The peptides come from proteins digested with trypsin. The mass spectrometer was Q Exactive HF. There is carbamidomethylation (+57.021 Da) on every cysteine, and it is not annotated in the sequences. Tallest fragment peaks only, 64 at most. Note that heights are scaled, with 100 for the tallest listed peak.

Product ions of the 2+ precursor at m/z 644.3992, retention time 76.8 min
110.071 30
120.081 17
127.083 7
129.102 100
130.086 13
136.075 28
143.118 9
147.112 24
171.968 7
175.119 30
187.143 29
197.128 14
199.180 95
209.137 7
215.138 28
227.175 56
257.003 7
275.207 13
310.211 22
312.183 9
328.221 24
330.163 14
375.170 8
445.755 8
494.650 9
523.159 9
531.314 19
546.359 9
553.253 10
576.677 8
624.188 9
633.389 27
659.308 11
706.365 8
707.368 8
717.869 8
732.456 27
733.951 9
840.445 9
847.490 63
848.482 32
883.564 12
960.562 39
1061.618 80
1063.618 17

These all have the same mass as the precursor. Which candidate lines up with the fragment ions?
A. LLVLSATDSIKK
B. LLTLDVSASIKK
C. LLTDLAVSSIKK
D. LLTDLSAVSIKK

LLTLDVSASIKK, option B. Match counts for b and y ions: 5 for A, 11 for B, 8 for C and 8 for D.

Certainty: 99%
Peaks accounted for: {"y1-H2O": 129.102, "y1-NH3": 130.086, "y1": 147.112, "LT-CO internal": 187.143, "LT-H2O internal": 197.128, "a2": 199.180, "LT internal": 215.138, "b2": 227.175, "y2": 275.207, "b3-H2O": 310.211, "b3": 328.221, "TLD internal": 330.163, "y10 2+": 531.314, "y5": 546.359, "y6": 633.389, "y7": 732.456, "y8": 847.490, "y9": 960.562, "y10": 1061.618}